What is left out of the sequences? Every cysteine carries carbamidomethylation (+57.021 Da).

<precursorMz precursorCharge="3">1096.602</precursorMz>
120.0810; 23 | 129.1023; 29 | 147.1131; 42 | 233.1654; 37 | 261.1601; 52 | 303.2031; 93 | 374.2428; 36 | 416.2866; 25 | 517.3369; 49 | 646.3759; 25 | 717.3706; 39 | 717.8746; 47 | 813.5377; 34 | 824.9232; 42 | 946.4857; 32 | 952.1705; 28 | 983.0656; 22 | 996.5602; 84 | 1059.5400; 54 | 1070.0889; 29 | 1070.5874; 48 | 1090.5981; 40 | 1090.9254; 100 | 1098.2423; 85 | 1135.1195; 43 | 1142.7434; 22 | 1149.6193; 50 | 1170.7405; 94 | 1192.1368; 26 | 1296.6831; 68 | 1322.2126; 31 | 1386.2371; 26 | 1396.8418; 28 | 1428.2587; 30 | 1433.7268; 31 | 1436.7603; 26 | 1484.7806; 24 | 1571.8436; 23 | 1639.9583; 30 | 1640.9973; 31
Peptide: FLLLGLRPFIPEKDSQHFENFLETIGVK - 99%
PTMs: none
Molecular formula: C156H239N37O41
Calculated monoisotopic mass: 3286.7754 Da
Explained intensity: 83%
From protein: Cerebral cavernous malformations 2 protein (CCM2, Q9BSQ5)
Protein's organism: Homo sapiens
Order not shown by the fragments: F1-L2, L4-R7, P8-I10, P11-E12, K13-D14, S15-Q16, E19-L22, G26-V27
Annotation:
120.0810; 23 "imm(F)" | 129.1023; 29 "y1-H2O" | 147.1131; 42 "y1" | 233.1654; 37 "a2" | 261.1601; 52 "b2" | 303.2031; 93 "y3" | 374.2428; 36 "b3" | 416.2866; 25 "y4" | 517.3369; 49 "y5" | 646.3759; 25 "y6" | 717.3706; 39 "y12++" | 717.8746; 47 "y12++ iso1" | 813.5377; 34 "b7" | 824.9232; 42 "y14++" | 946.4857; 32 "y16++" | 952.1705; 28 "?" | 983.0656; 22 "?" | 996.5602; 84 "b17++" | 1059.5400; 54 "y18++" | 1070.0889; 29 "b18++" | 1070.5874; 48 "b18++ iso1" | 1090.5981; 40 "p-H2O+++" | 1090.9254; 100 "p-NH3+++" | 1098.2423; 85 "?" | 1135.1195; 43 "?" | 1142.7434; 22 "a10" | 1149.6193; 50 "y10" | 1170.7405; 94 "b10" | 1192.1368; 26 "?" | 1296.6831; 68 "y11" | 1322.2126; 31 "?" | 1386.2371; 26 "b23++" | 1396.8418; 28 "b12" | 1428.2587; 30 "b24-NH3++" | 1433.7268; 31 "y12" | 1436.7603; 26 "b24++" | 1484.7806; 24 "b25-NH3++" | 1571.8436; 23 "?" | 1639.9583; 30 "b14" | 1640.9973; 31 "?"

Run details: The biological material was derived from Homo sapiens. Digestion was done with trypsin. MS2 fragmentation method: HCD.